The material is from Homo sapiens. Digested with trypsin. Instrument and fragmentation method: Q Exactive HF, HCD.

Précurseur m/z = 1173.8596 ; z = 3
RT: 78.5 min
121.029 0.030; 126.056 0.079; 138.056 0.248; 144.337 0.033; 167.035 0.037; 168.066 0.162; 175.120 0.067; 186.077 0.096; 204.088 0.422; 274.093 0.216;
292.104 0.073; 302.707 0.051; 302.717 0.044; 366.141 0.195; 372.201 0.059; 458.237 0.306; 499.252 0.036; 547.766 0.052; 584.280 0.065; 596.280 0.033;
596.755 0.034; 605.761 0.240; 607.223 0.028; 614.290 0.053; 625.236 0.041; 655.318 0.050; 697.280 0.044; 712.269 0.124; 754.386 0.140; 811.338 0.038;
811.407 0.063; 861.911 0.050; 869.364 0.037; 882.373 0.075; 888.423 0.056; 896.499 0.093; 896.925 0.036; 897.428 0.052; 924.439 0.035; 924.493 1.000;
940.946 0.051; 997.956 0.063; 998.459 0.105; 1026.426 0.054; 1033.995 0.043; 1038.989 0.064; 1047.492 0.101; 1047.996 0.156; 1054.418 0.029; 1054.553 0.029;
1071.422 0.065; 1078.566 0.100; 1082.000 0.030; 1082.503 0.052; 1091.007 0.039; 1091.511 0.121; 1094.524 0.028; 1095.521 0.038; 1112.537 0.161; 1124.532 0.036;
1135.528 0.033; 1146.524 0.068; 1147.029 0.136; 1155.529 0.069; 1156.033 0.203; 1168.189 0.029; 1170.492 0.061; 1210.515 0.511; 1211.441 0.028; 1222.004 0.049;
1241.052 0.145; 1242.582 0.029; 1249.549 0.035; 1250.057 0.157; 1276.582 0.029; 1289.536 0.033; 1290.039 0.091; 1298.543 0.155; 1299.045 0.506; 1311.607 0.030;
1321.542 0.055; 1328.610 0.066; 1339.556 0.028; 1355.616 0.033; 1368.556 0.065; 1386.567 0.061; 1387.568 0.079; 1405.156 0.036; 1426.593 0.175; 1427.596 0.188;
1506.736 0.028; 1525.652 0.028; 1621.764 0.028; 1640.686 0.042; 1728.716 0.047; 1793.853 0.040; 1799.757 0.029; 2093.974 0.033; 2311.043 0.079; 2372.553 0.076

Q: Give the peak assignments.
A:
175.120  y1
458.237  y4
625.236  y5
712.269  y6
811.338  y7
882.373  y8
1026.426  y10
1210.515  y12
605.761  y12^2
1339.556  y13
1426.593  y14
1525.652  y15
1640.686  y16
1298.543  y27^2
372.201  b4
584.280  b6
655.318  b7
754.386  b8
811.407  b9
924.493  b10
1078.566  b12
896.925  b20^2
997.956  b22^2
2093.974  b23
1047.492  b23^2
1091.007  b24^2
1155.529  b25^2
607.223  y5-18
614.290  y6-98
1112.537  y12-98
596.755  y12-18^2
1321.542  y13-18
1328.610  y14-98
1249.549  y27-98^2
1289.536  y27-18^2
1290.039  y27-17^2
888.423  b20-17^2
1038.989  b23-17^2
1082.000  b24-18^2
1082.503  b24-17^2
1146.524  b25-18^2
896.499  a10
1168.189  precursor-17^3
499.252  int(PSGSAV)
897.428  b20^2 iso1
998.459  b22^2 iso1
1047.996  b23^2 iso1
1147.029  b25-18^2 iso1
1427.596  y14 iso1

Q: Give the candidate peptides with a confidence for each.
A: SAGRPDAVGLPGPGGSEDTASDVSEPSGSAVSS(+79.97)PGER
Certainty: firm, 98%

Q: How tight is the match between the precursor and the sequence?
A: Error in ppm: +3.8 (calculated m/z 1173.8551).

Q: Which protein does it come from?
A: Isoform LCRMP-1 of Dihydropyrimidinase-related protein 1 (CRMP1, Q14194-2), residues 66 to 102.

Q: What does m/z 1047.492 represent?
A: m/z 1047.492 is due to b23^2, that is, the first 23 residues (SAGRPDAVGLPGPGGSEDTASDV), charge 2+.

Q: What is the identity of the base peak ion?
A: Ion b10 is the peak at m/z 924.493: the first 10 residues (SAGRPDAVGL), charge 1+.